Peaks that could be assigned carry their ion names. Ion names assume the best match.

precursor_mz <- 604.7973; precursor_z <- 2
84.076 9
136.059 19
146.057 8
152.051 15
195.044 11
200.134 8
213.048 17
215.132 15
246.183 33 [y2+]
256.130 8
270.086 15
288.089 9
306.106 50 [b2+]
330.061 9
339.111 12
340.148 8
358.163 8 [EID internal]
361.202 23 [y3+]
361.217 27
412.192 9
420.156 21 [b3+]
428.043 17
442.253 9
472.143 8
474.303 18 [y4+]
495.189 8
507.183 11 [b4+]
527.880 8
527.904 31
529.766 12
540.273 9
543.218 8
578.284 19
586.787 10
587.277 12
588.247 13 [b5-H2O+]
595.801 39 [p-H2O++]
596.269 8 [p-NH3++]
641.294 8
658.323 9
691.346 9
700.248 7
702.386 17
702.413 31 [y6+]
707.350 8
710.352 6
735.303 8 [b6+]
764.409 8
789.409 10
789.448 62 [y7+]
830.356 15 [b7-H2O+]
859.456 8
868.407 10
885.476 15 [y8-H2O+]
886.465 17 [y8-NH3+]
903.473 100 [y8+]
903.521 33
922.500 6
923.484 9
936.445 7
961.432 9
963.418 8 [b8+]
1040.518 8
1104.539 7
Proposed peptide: DW(kyn)NSVEIDVK - 0.90
Modified residues: oxidation to kynurenine on W2
Calculated mass: 1207.5721 Da
Error: +6.6 ppm
Protein's organism: Escherichia coli
Observed mass: 1207.580 Da
Order not fixed by the main ion series: D1-W2, V5-E6, V9-K10

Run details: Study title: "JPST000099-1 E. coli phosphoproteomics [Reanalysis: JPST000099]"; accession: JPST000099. Sample: Escherichia coli. Recorded for this sample: extract: phosphopeptide enrichment. The protease here was trypsin. Spectra from TripleTOF 5600.